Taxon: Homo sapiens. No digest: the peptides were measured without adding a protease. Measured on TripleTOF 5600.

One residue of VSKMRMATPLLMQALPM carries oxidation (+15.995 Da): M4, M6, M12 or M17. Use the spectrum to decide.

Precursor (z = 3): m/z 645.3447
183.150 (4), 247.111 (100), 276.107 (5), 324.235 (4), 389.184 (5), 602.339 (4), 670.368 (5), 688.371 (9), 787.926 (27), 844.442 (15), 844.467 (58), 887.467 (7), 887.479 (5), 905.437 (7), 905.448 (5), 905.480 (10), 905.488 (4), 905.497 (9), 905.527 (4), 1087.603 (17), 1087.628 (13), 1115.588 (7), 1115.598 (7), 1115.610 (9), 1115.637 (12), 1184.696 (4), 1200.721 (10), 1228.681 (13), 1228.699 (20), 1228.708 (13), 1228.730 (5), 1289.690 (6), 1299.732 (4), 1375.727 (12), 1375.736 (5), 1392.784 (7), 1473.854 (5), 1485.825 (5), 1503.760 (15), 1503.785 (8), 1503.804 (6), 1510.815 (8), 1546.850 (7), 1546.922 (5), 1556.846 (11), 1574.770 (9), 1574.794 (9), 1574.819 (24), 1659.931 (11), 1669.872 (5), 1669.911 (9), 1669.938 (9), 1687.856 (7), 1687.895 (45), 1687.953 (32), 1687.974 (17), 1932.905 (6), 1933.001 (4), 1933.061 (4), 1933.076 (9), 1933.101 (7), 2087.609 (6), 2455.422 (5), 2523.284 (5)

For y2 at 247.111, b15++ at 844.467 and b15 at 1687.895, M12 gives a match and placement on M17 gives none. The signal assigned to b8 at 905.480, b10 at 1115.610 and b11 at 1228.699 is compatible with M12 and not with M6. What is seen for b8 at 905.480, b10 at 1115.610 and b11 at 1228.699 fits M12 and does not fit M4. M12 is the modified position, so the peptide reads VSKMRMATPLLM[Oxidation]QALPM.

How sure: 0.99
Fragment annotation: y2 247.111, b5 602.339, b8 905.480, b10 1115.610, b11 1228.699, b12 1375.727, b12++ 688.371, b13 1503.785, b14 1574.819, b14++ 787.926, b15 1687.895, b15++ 844.467, b8-H2O 887.467, b14-CH4SO 1510.815, b14-H2O 1556.846, b15-H2O 1669.911, a10 1087.603, a14 1546.850, a15 1659.931, internal-M[Oxidation]Q 276.107, internal-LM[Oxidation]Q 389.184, internal-PLLM[Oxidation]QA 670.368